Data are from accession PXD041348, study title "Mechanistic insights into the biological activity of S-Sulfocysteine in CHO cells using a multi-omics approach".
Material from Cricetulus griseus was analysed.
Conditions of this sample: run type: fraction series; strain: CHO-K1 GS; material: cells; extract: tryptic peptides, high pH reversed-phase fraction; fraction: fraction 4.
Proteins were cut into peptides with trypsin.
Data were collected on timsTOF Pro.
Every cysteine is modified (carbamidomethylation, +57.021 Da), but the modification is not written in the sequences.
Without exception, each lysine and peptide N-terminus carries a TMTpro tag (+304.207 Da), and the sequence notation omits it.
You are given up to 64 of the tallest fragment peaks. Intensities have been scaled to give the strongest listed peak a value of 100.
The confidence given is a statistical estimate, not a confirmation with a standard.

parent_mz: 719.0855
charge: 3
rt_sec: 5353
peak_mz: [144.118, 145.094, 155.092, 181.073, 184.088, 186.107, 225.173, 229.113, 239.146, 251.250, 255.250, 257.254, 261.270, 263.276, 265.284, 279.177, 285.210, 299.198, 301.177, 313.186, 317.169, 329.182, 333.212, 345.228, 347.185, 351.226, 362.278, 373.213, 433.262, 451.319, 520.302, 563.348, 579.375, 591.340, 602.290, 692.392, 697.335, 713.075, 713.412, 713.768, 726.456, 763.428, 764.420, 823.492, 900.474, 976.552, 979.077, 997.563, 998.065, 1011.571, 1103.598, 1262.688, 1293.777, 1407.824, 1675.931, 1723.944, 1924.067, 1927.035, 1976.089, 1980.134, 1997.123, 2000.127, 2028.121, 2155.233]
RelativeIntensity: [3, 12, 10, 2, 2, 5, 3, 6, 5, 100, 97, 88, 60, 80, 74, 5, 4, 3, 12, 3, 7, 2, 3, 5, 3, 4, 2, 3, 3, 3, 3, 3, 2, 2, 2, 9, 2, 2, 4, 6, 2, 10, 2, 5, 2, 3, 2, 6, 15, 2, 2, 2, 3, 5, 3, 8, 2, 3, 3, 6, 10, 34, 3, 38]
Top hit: TNATAVNISRPFQK
Confidence: highly likely, 90%
Error: -2.8 ppm; Explained intensity: 6%; Bond coverage: 10 of 13; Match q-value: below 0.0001; Neutral mass: 2154.235 Da
Fragment matches:
451.319	y1
520.302	b2
563.348	a3
579.375	y2
591.340	b3
692.392	b4
713.075	p-H2O(3+)
713.412	p-NH3(3+)
726.456	y3
763.428	b5
823.492	y4
976.552	b7
1293.777	y8